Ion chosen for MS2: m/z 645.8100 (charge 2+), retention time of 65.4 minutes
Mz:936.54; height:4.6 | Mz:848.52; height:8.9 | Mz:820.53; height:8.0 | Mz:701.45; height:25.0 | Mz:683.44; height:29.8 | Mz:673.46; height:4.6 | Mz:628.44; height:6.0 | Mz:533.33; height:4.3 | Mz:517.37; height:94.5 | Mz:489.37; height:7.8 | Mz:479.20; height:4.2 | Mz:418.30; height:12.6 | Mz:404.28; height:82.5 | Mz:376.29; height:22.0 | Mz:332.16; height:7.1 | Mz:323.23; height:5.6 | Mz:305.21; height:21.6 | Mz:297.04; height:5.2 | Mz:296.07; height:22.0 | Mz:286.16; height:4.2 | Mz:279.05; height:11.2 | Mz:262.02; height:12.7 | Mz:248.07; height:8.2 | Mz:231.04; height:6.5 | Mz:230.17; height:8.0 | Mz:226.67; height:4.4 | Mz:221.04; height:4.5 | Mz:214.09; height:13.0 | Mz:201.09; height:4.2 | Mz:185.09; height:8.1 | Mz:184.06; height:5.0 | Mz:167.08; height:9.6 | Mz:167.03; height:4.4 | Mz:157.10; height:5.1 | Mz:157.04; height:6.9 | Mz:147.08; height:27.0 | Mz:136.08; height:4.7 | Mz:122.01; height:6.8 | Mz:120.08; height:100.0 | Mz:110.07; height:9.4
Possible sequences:
1. [TMTpro]-VIPSFM[Oxidation]C[Methylthio]Q: confident, 99%
PTMs: a TMTpro tag on the N-terminus, oxidation on M6 and methylthio (MMTS) blocking on C7
Elemental formula: C50[13C]7H92N10[15N]2O15S3
Intensity explained: 79%
Organism: Homo sapiens
Measured neutral mass: 1289.605 Da
Peptide ends: one end was not made by the enzyme
Peak annotations:
m/z 120.08: immonium F
m/z 517.37: b2
m/z 404.28: b1
m/z 683.44: b4-H2O
m/z 147.08: y1
m/z 701.45: b4
m/z 376.29: a1
m/z 296.07: y2
m/z 305.21: whole tag
m/z 279.05: y2-NH3
m/z 167.08: internal PS-H2O
m/z 848.52: b5
m/z 185.09: internal PS
m/z 820.53: a5
m/z 489.37: a2
m/z 332.16: internal PSF
m/z 297.04: internal M[Oxidation]C[Methylthio]
m/z 157.10: internal PS-CO
m/z 673.46: a4
m/z 479.20: internal PSFM[Oxidation]

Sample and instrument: The sample was obtained from Homo sapiens. Proteolytic enzyme: trypsin. Instrument and fragmentation method: Orbitrap Exploris 480, HCD.